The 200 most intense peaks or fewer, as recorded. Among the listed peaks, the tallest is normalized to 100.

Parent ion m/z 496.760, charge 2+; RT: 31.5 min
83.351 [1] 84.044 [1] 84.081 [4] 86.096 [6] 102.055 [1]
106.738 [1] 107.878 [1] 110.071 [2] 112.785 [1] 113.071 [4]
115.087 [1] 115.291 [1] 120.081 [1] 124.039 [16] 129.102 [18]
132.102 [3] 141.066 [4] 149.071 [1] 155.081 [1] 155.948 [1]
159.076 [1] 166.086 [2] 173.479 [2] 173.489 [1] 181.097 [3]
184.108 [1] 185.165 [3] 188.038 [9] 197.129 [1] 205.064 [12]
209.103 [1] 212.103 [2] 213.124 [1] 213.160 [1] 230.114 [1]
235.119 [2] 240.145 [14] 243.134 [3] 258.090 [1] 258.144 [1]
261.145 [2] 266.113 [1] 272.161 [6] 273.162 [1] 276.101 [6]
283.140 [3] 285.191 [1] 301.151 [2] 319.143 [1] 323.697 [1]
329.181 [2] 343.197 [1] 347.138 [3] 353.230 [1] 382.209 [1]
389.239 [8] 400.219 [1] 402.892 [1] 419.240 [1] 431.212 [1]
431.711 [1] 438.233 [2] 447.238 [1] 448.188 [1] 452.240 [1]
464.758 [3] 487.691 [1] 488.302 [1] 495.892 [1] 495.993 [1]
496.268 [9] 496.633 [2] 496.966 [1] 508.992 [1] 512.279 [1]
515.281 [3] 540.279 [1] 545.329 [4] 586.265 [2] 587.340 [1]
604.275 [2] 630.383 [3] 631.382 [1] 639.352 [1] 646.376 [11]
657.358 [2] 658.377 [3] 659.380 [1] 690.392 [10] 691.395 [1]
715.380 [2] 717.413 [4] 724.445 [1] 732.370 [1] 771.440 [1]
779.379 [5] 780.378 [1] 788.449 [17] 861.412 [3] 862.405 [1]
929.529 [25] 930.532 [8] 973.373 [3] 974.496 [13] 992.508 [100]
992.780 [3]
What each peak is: 84.04 imm. E-18; 84.08 imm. K-17; 86.10 imm. L/I; 102.06 imm. E; 132.10 y1; 141.07 b2-64; 205.06 b2; 212.10 b3-64; 230.11 int. ATG; 243.13 y2-18; 258.09 b3-18; 258.14 int. TGV; 261.15 y2; 276.10 b3; 283.14 b4-64; 285.19 int. GVK; 301.15 int. AATG; 319.14 a4; 329.18 int. ATGV; 347.14 b4; 389.24 y3; 431.21 b9(2+); 448.19 b5; 464.76 p-64(2+); 488.30 y4; 540.28 b7-64; 545.33 y5; 586.27 b7-18; 604.28 b7; 646.38 y6; 717.41 y7; 732.37 b8; 788.45 y8; 861.41 b9; 992.51 p
Top hit: GM(+15.99)AATGVKEL [99%]
Formula: C41H73N11O15S
Calculated mass: 991.5008 Da
Matched intensity: 51%
Backbone bonds with an ion: 8 of 9
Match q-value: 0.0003
Protein's organism: Homo sapiens
Precursor neutral mass: 991.505 Da
Stretches of unproven order: G1-M2

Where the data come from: Source organism: Homo sapiens. Recorded for this sample: run type: fraction series; strain: SK-N-MC expressing HLA-A*02:01; material: cells; health: Ewing sarcoma; treatment: untreated; extract: HLA class I peptides (bb7.2 immunoprecipitation); fraction: 6. No protease was used to prepare these peptides. Mass spectrometer: Orbitrap Fusion.